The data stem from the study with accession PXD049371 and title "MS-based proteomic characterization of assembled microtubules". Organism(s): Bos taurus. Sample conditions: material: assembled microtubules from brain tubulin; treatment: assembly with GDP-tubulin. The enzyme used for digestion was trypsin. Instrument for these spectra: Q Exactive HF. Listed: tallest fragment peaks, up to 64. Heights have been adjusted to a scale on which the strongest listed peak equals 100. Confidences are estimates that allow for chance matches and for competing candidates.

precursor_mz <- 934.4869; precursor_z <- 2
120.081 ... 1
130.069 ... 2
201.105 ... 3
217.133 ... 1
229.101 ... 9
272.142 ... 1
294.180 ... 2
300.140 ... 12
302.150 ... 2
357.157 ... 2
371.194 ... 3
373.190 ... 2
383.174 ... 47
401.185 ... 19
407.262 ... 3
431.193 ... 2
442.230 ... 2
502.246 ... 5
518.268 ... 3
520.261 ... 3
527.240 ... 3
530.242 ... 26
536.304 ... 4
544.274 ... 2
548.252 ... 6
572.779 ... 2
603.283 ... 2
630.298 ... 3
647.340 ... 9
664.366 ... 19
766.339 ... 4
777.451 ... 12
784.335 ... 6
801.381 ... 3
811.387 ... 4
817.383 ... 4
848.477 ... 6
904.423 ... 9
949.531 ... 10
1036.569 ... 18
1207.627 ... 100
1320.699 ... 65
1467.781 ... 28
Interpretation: [+26.0157]-MAATFIGNSTAIQELFK
Confidence in the match: 0.90
Error: +2.3 ppm
Share of listed intensity explained: 88%
Bonds covered: 13 of 16
Protein match: Tubulin beta-4A chain (TUBB4A, Q3ZBU7)
Stretches of unproven order: M1-A2, G7-N8, F16-K17
Matched peaks: 120.081 (imm F), 130.069 (a1), 201.105 (a2), 229.101 (b2), 272.142 (a3), 294.180 (y2), 300.140 (b3), 371.194 (IQE internal), 373.190 (a4), 383.174 (b4-H2O), 401.185 (b4), 407.262 (y3), 442.230 (AIQE internal), 520.261 (a5), 530.242 (b5-H2O), 536.304 (y4), 548.252 (b5), 647.340 (y5-NH3), 664.366 (y5), 777.451 (y6), 848.477 (y7), 949.531 (y8), 1036.569 (y9), 1207.627 (y11), 1320.699 (y12), 1467.781 (y13)